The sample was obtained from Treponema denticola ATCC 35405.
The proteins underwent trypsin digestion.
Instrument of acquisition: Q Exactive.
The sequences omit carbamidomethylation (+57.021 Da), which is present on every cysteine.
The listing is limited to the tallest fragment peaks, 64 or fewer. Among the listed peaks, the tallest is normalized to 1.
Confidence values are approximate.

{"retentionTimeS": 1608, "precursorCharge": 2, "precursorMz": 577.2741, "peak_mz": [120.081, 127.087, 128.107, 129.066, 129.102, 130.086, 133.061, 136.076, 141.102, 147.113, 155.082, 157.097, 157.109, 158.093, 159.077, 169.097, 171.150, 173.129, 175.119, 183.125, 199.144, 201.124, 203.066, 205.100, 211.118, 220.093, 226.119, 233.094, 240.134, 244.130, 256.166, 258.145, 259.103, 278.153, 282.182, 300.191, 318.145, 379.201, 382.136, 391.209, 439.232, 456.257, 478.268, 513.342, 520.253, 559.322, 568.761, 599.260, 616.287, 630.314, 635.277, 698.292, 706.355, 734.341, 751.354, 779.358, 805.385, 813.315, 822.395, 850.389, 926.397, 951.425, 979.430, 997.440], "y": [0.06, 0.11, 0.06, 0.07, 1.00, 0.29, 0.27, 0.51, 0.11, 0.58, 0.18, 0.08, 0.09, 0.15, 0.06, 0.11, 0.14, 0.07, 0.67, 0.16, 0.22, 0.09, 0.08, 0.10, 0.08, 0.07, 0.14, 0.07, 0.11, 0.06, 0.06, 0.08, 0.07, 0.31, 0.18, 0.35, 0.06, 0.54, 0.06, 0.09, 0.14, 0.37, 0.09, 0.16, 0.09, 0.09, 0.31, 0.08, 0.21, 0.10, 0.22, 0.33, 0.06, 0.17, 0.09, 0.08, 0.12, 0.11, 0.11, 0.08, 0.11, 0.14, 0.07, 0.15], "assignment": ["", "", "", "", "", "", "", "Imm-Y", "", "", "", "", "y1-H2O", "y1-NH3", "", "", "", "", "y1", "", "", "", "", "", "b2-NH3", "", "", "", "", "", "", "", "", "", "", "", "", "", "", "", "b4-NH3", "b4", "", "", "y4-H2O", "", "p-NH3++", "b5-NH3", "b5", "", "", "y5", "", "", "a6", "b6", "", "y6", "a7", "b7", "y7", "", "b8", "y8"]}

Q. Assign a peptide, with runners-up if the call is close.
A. RAIDCYAER - near certain, 99%

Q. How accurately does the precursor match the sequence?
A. Since the calculated m/z is 577.2746, the error works out to -0.8 ppm.

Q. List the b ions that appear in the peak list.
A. b4, b5, b6, b7 and b8.

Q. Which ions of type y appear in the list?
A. y1, y5, y6, y7 and y8.